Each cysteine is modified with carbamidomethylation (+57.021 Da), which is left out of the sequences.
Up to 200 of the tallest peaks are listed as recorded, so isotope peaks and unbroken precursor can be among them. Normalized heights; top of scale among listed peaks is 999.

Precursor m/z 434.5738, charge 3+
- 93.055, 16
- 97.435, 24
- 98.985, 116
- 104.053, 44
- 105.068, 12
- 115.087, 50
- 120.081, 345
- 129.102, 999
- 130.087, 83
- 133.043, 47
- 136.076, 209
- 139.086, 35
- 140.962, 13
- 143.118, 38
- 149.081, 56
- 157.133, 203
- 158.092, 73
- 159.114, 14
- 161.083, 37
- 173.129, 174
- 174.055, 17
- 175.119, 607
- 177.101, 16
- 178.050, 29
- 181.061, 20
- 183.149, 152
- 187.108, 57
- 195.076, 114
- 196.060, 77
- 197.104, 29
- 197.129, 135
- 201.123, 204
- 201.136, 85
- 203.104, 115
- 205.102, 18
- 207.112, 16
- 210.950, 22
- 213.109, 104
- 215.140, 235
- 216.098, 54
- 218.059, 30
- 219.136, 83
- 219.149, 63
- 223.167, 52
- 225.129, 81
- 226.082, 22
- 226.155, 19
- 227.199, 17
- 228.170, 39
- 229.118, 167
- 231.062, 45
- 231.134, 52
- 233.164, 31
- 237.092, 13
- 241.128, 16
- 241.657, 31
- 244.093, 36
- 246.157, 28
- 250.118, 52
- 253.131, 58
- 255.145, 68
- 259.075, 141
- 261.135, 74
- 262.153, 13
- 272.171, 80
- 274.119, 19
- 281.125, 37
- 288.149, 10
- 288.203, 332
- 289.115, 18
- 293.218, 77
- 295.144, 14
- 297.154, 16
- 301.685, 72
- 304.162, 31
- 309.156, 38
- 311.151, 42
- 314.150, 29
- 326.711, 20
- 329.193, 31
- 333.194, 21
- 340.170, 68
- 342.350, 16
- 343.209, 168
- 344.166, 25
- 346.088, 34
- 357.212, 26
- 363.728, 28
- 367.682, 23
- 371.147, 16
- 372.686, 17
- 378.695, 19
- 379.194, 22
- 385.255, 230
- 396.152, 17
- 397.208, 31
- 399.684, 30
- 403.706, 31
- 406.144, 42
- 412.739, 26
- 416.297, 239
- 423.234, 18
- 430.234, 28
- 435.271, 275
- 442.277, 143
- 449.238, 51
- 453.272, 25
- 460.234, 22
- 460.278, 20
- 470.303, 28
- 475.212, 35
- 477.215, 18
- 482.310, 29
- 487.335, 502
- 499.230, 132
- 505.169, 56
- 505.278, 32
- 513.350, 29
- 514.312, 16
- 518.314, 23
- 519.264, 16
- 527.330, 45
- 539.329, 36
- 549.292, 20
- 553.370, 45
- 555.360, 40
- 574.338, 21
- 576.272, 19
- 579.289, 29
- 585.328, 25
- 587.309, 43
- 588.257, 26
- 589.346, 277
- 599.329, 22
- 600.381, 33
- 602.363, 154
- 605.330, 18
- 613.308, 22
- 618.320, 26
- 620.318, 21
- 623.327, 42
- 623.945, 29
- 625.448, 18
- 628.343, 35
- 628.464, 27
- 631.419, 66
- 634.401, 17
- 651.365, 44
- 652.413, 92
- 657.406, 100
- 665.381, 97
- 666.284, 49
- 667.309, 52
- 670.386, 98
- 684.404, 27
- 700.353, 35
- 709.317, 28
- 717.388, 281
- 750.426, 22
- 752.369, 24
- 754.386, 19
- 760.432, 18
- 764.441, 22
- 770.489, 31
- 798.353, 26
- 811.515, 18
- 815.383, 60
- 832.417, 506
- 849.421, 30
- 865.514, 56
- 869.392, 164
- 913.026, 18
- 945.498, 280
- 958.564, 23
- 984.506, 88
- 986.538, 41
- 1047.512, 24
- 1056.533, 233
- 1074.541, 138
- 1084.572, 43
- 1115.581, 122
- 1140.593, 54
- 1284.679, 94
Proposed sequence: KVEIDDDAKLR (confidence 99%)
Chemical formula: C55H96N16O20
Intensity explained: 29%
Measured neutral mass: 1300.700 Da
Residues the ladder does not order: none
Fragment assignments:
ion	m/z
y1-NH3	158.092
y1	175.119
b2	228.170
y2	288.203
y5++	301.685
int DDD	346.088
b3	357.212
b7-NH3++	399.684
y3	416.297
b4-NH3	453.272
b4	470.303
y4	487.335
b5	585.328
y10++	587.309
y5	602.363
b6	700.353
y6	717.388
b7-NH3	798.353
b7	815.383
y7	832.417
b8-NH3	869.392
y8	945.498
y9-H2O	1056.533
y9	1074.541

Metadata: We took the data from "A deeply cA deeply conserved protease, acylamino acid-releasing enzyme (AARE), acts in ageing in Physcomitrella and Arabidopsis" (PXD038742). Conditions of this sample: organism: Physcomitrella patens. Cleavage enzyme: trypsin. Instrument: Q Exactive.